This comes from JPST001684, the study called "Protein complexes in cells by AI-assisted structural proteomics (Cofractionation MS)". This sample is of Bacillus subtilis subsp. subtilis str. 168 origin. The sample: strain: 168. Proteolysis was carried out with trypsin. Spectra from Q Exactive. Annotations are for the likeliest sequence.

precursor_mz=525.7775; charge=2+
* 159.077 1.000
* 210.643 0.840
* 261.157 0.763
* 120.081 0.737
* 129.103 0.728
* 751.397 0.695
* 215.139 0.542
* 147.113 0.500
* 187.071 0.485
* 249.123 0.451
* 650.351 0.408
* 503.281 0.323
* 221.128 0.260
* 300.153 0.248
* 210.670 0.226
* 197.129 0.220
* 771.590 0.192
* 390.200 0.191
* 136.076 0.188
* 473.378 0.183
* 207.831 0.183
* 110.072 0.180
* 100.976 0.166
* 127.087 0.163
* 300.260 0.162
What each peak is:
mz,ion
120.081,immonium F
129.103,y1-H2O
147.113,y1
159.077,a2
187.071,b2
197.129,internal-IT-H2O
215.139,internal-IT
221.128,internal-TF-CO
249.123,internal-TF
261.157,y2
300.153,b3
390.200,y3
503.281,y4
650.351,y5
751.397,y6
Candidates, best first:
#1 DAITFIENK | 99%
Modified residues: none | Matched intensity: 75% | Backbone bonds with an ion: 7 of 8 | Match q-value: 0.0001 | Residues whose order the peaks leave open: D1-A2